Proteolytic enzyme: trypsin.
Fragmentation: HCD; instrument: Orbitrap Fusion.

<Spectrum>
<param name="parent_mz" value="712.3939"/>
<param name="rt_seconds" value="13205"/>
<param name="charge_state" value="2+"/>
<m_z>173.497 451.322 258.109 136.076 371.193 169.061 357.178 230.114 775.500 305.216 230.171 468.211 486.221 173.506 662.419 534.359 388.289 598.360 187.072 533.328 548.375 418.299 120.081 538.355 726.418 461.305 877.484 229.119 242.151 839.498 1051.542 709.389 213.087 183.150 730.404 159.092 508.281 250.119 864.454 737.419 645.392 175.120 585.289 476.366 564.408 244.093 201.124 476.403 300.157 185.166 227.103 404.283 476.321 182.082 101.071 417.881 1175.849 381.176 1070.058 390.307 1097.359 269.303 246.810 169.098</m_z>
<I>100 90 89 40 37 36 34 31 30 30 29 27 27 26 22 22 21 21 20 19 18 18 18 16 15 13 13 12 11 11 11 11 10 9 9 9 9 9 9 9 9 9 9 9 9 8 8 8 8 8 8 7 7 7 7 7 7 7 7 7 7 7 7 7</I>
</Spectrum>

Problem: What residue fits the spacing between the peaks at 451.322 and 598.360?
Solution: The residue matching the gap of 147.038 is methionine (M) with oxidation, residue mass 147.035.

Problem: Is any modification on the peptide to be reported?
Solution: Yes, this peptide has acetylation on the N-terminus, oxidation on M9 and a TMTpro tag on K10.

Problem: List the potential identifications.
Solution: [+42.0106]-SGALDVLQM[+15.9949]K[+304.2071]
P(correct): 0.99

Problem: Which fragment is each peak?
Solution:
101.071  imm Q
169.061  b2-H2O
187.072  b2
230.114  a3
242.151  internal GAL
258.109  b3
300.157  internal ALD
305.216  tag ion
357.178  internal GALD
371.193  b4
451.322  y1
468.211  b5-H2O
486.221  b5
534.359  y2-CH4SO
585.289  b6
598.360  y2
662.419  y3-CH4SO
709.389  y3-NH3
726.418  y3
775.500  y4-CH4SO
839.498  y4